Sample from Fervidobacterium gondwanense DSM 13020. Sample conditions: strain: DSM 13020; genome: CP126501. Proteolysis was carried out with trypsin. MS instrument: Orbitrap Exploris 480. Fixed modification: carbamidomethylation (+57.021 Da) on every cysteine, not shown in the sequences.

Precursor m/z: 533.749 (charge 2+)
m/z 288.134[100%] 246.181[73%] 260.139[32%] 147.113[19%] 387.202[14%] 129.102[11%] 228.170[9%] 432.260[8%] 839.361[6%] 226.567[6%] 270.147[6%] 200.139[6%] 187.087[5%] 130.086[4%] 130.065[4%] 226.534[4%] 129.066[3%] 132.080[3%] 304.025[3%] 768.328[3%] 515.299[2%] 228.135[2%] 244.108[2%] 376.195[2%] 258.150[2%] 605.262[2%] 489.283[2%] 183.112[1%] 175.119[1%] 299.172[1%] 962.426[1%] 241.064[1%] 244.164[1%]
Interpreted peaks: [(175.119, "y1 +R"), (376.195, "y3 +SN"), (605.262, "y5 +ND"), (768.328, "y6 +Y"), (839.361, "y7 +A"), (228.135, "b2 +NL"), (299.172, "b3 +A"), (200.139, "a2")]
Assignment: NLAYNDSNR
Confidence in the match: high, 90%
PTMs: none; Chemical formula: C43H67N15O17; Calculated monoisotopic mass: 1065.4839 Da; Intensity explained: 7%; Bonds covered: 5 of 8; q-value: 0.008; Source protein: GLUG domain-containing protein (SAMN02745226_00307, A0A1M7RXU6); Taxon: Fervidobacterium gondwanense